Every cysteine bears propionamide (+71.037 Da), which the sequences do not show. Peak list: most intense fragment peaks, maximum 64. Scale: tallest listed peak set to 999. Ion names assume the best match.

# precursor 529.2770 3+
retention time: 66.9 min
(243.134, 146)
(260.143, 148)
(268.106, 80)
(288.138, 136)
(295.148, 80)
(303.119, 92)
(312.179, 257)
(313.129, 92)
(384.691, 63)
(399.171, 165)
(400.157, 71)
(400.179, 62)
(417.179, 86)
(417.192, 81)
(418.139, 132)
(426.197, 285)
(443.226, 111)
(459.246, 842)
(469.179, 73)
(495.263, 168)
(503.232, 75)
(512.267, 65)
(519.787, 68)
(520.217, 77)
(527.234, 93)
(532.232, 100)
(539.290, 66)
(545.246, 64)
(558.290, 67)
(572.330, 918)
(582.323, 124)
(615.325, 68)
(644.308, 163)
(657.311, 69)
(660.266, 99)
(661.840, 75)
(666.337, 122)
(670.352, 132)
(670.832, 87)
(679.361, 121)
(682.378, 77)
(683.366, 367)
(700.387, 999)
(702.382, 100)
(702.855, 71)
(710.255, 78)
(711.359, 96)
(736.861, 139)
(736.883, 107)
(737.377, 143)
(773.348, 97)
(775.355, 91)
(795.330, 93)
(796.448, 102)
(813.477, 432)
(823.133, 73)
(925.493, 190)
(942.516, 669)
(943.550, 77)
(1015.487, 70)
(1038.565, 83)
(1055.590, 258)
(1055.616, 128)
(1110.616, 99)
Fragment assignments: 312.179 [y2 +HR]; 459.246 [y3 +F]; 572.330 [y4 +L]; 700.387 [y5 +Q]; 813.477 [y6 +L]; 942.516 [y7 +E]; 1055.590 [y8 +L]; 615.325 [y9++ +C]; 679.361 [y10++ +Q]; 736.861 [y11++ +D]; 644.308 [b5]; 773.348 [b6 +E]; 295.148 [y2-NH3]; 683.366 [y5-NH3]; 796.448 [y6-NH3]; 925.493 [y7-NH3]; 1038.565 [y8-NH3]; 519.787 [y8-NH3++]; 670.352 [y10-H2O++]; 243.134 [internal LE]; 260.143 [internal CL-CO]; 288.138 [internal CL]; 399.171 [internal CLE-H2O]; 417.179 [internal CLE]; 418.139 [internal DQC]
Best candidate: LDQCLELQLFHR [confident]
Molecular formula: C70H112N20O20S | Calculated mass: 1584.8082 Da | Precursor mass error: +0.6 ppm | Bonds covered: 10 of 11 | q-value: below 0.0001 | Source protein: Spectrin alpha chain, non-erythrocytic 1 (SPTAN1, Q13813) | Residues: 1441-1452 | Residues whose order the peaks leave open: H11-R12

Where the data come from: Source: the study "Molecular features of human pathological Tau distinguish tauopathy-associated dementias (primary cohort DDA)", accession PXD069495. Taxonomy: Homo sapiens. Sample conditions: material: cerebral cortex; clinical group: Alzheimer disease; extract: sarkosyl-insoluble fraction. The proteins had been digested by trypsin. What were the spectra measured on? timsTOF Pro.